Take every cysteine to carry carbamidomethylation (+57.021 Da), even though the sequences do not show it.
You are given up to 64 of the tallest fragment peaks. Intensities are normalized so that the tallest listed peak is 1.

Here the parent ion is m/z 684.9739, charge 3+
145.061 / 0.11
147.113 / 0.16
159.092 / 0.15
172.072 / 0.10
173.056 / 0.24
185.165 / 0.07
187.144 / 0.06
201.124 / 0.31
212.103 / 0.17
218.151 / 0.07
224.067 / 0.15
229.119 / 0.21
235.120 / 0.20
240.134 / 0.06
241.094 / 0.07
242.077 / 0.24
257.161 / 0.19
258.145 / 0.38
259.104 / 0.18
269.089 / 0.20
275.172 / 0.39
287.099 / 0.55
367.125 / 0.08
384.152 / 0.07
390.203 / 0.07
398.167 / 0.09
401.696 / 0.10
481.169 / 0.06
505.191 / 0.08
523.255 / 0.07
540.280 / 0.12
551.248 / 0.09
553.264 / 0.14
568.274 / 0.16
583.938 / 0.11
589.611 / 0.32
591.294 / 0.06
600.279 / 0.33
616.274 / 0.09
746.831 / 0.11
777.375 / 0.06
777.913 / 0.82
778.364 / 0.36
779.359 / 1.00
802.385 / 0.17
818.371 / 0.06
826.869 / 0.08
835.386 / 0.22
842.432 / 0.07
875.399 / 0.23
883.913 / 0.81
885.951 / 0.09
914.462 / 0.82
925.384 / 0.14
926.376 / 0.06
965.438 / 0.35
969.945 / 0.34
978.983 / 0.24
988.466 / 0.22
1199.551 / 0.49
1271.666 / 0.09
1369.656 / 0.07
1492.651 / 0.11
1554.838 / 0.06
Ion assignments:
147.113	y1 +K
275.172	y2 +Q
390.203	y3 +D
553.264	y4 +Y
779.359	y6 +PE
965.438	y7 +W
1199.551	y9 +PH
600.279	y9++
1369.656	y11 +GL
778.364	y13++ +GE
835.386	y14++ +N
883.913	y15++ +P
589.611	y15+++
173.056	b2 +N(deam)G
287.099	b3 +N
384.152	b4 +P
257.161	y2-H2O
258.145	y2-NH3
826.869	y14-NH3++
875.399	y15-NH3++
269.089	b3-H2O
367.125	b4-NH3
481.169	b5-NH3
145.061	a2
259.104	a3
172.072	int. GN
212.103	int. NP
235.120	int. PH
398.167	int. PNGE
505.191	int. PEYD
568.274	int. PNGEGL
159.092	imm. W
Assignment: N(deam)GNPNGEGLPHWPEYDQK, toss-up; or NGN(deam)PNGEGLPHWPEYDQK, long shot
These differ only in where the modification sits.
Species: Mus musculus
Measured neutral mass: 2051.900 Da

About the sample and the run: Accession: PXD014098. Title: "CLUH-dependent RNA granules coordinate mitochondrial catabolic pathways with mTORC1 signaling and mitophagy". Material from Mus musculus was analysed. The sample: material: primary hepatocytes; genotype: liver-specific Cluh knockout. For digestion, trypsin was used. Mass spectrometer Q Exactive, fragmentation HCD.